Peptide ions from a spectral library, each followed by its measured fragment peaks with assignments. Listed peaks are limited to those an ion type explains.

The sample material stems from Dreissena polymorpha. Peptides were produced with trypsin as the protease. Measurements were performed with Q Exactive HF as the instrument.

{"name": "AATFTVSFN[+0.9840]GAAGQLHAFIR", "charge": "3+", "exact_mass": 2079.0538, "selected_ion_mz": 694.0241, "masses": [143.081,155.081,173.092,173.128,175.119,201.123,221.128,226.119,231.113,233.165,244.092,244.129,249.123,261.159,288.202,322.186,332.160,350.172,373.187,435.273,471.269,474.233,506.309,506.786,570.818,619.822,628.330,643.368,701.870,745.384,756.452,884.505,941.532,1012.567,1083.608,1140.617,1255.651,1489.764], "heights": [0.247,0.194,0.178,0.618,0.612,0.435,0.725,0.574,0.383,0.422,0.195,0.506,0.448,0.204,0.359,0.162,0.364,0.107,0.175,0.421,0.260,0.199,0.712,0.222,0.475,0.098,0.675,0.949,0.314,0.435,0.667,0.248,1.000,0.926,0.354,0.545,0.989,0.178], "ion": ["b2","internal-AT-18","internal-AT","internal-TV-28","y1","internal-TV","internal-TF-28","b3-18","internal-TF-18","internal-FI-28","internal-N[+0.9840]GA","b3","internal-TF","internal-FI","y2","y5^2+","internal-TFT-18","internal-TFT","b4-18","y3","y8^2+","b5-18","y4","y9^2+","y11^2+","y12-17^2+","y12^2+","y5","y13^2+","y14^2+","y6","y7","y8","y9","y10","y11","y12","y14"]}
Conf.: confident

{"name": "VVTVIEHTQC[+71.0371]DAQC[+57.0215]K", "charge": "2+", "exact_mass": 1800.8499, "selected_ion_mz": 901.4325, "masses": [129.102,147.112,171.149,173.128,199.144,201.123,282.180,300.190,307.144,381.249,399.258,506.236,621.262,795.302,802.354,906.347,1024.412,1161.475,1272.507,1290.521,1296.619,1403.612], "heights": [0.460,0.149,0.629,0.175,0.786,0.373,1.000,0.902,0.957,0.613,0.184,0.237,0.144,0.170,0.132,0.136,0.627,0.827,0.170,0.503,0.155,0.395], "ion": ["y1-18","y1","a2","internal-VT-28","b2","internal-VT","b3-18","b3","y2","b4-18","b4","y4","y5","y6","y13^2+","y7-17","y8","y9","y10-18","y10","b11","y11"]}
Conf.: probable

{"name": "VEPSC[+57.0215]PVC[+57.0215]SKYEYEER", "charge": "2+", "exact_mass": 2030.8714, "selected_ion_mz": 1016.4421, "masses": [175.119,185.092,201.124,229.118,304.161,327.112,345.123,357.161,596.262,725.306,730.332,801.843,810.342,853.869,888.371,902.389,1103.499,1263.532,1362.593,1459.657,1619.665,1803.769,1804.758], "heights": [0.181,0.076,0.133,0.143,0.208,0.363,0.192,0.059,0.152,0.061,0.233,0.046,0.197,0.050,0.216,0.785,0.220,0.388,0.142,1.000,0.076,0.077,0.135], "ion": ["y1","internal-PS","a2","b2","y2","internal-PSC[+57.0215]-18","internal-PSC[+57.0215]","internal-C[+57.0215]PV","y4","y5","y11^2+","y12-17^2+","y12^2+","y13^2+","y6","y14^2+","y8","y9","y10","y11","y12","y14","y14 M+1"]}
Conf.: confident

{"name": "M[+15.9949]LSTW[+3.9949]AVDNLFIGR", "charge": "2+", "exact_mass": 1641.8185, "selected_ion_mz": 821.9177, "masses": [120.081,158.093,159.091,171.076,175.119,189.087,197.128,201.124,228.133,232.140,233.132,261.127,284.160,330.148,345.224,348.158,431.196,490.226,492.296,605.373,719.419,834.446,933.514,1004.550,1176.619,1177.609,1194.626,1295.676,1364.684,1382.709], "heights": [0.234,0.067,0.072,0.026,0.120,0.022,0.219,0.058,0.033,0.298,1.000,0.611,0.091,0.083,0.173,0.160,0.030,0.026,0.159,0.062,0.495,0.380,0.440,0.543,0.023,0.150,0.237,0.327,0.036,0.423], "ion": ["imm F","y1-17","imm W","internal-ST-18","y1","internal-ST","b2-64","internal-LS","internal-NL","y2","a2","b2","b3-64","b3-18","y3","b3","b4-18","internal-DNLF","y4","y5","y6","y7","y8","y9","y10-18","y10-17","y10","y11","y12-18","y12"]}
Conf.: probable